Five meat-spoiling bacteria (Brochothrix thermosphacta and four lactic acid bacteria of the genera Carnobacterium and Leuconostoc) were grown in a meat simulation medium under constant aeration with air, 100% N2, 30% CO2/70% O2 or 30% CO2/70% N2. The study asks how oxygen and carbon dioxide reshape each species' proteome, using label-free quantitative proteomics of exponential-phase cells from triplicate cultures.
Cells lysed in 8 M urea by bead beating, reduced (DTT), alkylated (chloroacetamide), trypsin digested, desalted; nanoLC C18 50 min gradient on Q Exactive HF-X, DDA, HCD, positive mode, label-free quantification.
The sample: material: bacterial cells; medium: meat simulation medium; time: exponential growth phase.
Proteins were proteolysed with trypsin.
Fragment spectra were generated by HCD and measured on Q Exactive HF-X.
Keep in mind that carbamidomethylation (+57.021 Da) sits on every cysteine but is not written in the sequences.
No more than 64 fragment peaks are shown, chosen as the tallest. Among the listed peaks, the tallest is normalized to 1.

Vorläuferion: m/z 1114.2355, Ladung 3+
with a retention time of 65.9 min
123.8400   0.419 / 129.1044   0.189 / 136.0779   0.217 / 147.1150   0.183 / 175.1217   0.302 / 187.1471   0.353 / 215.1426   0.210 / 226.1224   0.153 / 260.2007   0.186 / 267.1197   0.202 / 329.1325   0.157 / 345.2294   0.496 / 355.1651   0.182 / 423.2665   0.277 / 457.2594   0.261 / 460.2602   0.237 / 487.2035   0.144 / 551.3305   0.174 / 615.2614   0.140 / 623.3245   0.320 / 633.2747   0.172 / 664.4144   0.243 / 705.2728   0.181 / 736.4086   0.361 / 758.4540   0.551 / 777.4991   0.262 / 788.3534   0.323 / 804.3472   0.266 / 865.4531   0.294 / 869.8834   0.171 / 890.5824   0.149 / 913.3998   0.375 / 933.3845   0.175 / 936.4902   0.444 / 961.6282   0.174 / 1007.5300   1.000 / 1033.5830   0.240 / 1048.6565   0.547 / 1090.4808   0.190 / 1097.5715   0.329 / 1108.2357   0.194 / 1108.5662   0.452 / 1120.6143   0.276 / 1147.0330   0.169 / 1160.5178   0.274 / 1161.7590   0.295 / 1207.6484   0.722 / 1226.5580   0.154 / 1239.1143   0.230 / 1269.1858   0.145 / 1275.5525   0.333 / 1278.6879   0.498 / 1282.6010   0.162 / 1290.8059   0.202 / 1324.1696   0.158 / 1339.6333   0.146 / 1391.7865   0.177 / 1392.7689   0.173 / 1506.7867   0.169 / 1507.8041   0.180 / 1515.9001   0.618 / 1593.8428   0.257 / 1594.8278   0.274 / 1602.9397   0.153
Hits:
* YMGTDHVENIDGKDYSPQEISAIILQYLK (very strong, 99%)
Modifications: none | Formula: C149H230N36O49S | Calculated mass: 3339.6333 Da | Precursor error: +15.4 ppm | Source protein: Chaperone protein DnaK (dnaK, A0A1D2KP24) | Residues: 70-98 | Species: Brochothrix thermosphacta | Precursor neutral mass: 3339.685 Da
Fragment annotation: 147.1150 y1, 260.2007 y2, 423.2665 y3, 551.3305 y4, 664.4144 y5, 777.4991 y6, 890.5824 y7, 961.6282 y8, 1048.6565 y9, 1515.9001 y13, 758.4540 y13(2+), 1602.9397 y14, 1033.5830 y18(2+), 1269.1858 y22(2+), 705.2728 b6, 804.3472 b7, 933.3845 b8, 1160.5178 b10, 1275.5525 b11, 788.3534 b14(2+), 869.8834 b15(2+), 913.3998 b16(2+), 1090.4808 b19(2+), 1147.0330 b20(2+), 1282.6010 b23(2+), 129.1044 y1-H2O, 267.1197 a2, 1108.2357 precursor-H2O(3+), 1108.5662 precursor-NH3(3+), 355.1651 PQE internal, 136.0779 immonium Y